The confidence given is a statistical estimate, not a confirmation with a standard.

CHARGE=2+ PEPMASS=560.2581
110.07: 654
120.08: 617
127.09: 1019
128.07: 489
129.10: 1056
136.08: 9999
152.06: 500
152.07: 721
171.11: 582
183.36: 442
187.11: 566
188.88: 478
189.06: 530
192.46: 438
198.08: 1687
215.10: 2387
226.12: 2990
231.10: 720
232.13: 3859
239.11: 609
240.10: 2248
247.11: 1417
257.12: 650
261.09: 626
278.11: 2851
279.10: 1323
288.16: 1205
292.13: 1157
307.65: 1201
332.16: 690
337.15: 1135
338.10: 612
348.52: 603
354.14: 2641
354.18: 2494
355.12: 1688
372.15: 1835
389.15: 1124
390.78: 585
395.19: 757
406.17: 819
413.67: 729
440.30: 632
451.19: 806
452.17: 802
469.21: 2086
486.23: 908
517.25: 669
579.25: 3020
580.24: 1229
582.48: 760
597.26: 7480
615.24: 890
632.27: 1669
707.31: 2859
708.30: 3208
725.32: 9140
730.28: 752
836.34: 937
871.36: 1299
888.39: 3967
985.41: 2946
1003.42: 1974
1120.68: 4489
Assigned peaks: 232.13 y2 +NV, 395.19 y3 +Y, 257.12 b2 +QQ, 372.15 b3 +D, 469.21 b4 +P, 597.26 b5 +Q, 725.32 b6 +Q, 888.39 b7 +Y, 215.10 y2-NH3, 239.11 b2-H2O, 240.10 b2-NH3, 354.14 b3-H2O, 355.12 b3-NH3, 451.19 b4-H2O, 452.17 b4-NH3, 579.25 b5-H2O, 580.24 b5-NH3, 707.31 b6-H2O, 708.30 b6-NH3, 871.36 b7-NH3, 985.41 b8-NH3, 226.12 PQ internal, 278.11 YN internal, 292.13 QY internal, 354.18 PQQ internal, 406.17 QYN internal, 136.08 imm. Y
Top hit: QQDPQQYNV, 0.99
Modified residues: none | Bond coverage: 6 of 8 | Order not shown by the fragments: N8-V9

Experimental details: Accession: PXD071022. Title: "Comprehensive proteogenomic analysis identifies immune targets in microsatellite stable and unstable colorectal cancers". Sample origin: Homo sapiens. Sample details: material: primary tumor tissue (colon); clinical group: colorectal adenocarcinoma; extract: HLA class I peptides (W6/32 immunoprecipitation). These are peptides measured without any protease digest. Recorded on Orbitrap Ascend.